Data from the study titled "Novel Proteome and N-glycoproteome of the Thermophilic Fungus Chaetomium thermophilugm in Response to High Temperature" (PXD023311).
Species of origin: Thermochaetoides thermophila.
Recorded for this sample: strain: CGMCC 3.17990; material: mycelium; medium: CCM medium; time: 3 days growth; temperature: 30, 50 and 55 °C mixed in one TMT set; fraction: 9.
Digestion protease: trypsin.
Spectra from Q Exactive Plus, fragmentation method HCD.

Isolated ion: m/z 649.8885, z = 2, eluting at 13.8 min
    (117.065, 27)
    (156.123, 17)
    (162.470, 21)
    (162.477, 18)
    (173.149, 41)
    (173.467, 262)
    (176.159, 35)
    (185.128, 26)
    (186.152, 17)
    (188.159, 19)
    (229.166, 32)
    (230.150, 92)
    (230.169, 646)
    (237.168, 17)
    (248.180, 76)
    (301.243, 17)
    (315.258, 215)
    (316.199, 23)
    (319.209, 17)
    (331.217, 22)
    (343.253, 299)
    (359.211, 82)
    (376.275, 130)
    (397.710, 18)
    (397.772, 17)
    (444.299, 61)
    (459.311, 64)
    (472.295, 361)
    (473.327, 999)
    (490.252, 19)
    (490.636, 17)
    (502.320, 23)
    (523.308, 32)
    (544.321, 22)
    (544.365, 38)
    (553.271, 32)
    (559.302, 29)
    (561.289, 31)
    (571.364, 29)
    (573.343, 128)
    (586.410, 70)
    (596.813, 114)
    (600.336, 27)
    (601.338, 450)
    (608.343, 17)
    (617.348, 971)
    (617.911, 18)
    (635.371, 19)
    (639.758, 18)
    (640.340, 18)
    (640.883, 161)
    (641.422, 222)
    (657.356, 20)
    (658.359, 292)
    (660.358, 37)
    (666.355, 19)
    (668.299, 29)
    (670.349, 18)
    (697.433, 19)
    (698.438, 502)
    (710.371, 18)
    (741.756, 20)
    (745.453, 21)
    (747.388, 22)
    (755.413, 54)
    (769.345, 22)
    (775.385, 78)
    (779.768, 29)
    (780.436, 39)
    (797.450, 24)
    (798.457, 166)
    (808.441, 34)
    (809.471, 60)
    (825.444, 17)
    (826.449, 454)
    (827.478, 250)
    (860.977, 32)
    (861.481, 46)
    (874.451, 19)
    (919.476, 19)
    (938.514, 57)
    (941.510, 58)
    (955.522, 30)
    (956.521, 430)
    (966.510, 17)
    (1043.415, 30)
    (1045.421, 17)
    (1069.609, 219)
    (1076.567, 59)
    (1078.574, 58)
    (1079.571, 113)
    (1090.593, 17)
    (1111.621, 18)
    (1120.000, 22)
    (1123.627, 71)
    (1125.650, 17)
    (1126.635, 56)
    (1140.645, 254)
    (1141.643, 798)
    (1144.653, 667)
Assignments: 376.275: y(1) +K[TMT6plex], 473.327: y(2) +P, 544.365: y(3) +A, 641.422: y(4) +P, 698.438: y(5) +G, 827.478: y(6) +E, 956.521: y(7) +E, 343.253: b(1) +[TMT6plex]-I, 472.295: b(2) +E, 601.338: b(3) +E, 658.359: b(4) +G, 755.413: b(5) +P, 826.449: b(6) +A, 809.471: y(6)-H2O, 938.514: y(7)-H2O, 808.441: b(6)-H2O, 315.258: a(1), 444.299: a(2), 573.343: a(3), 798.457: a(6), 640.883: p-H2O++, 230.169: cleaved tag
Peptide matches:
1. [TMT6plex]-IEEGPAPK[TMT6plex], very high
Modified residues: a TMT 6/10/11-plex tag on the N-terminus and a TMT 6/10/11-plex tag on K8
Chemical formula: C53[13C]8H101N11[15N]2O17
Monoisotopic mass: 1297.7647 Da
Precursor error: -1.8 ppm
Share of listed intensity explained: 52%
Bonds covered: 7 of 7
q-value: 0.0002
Protein match: Uncharacterized protein (CTHT_0001800, G0RZ59)
Residues: 76-83
Organism: Chaetomium thermophilum
Residues whose order the peaks leave open: none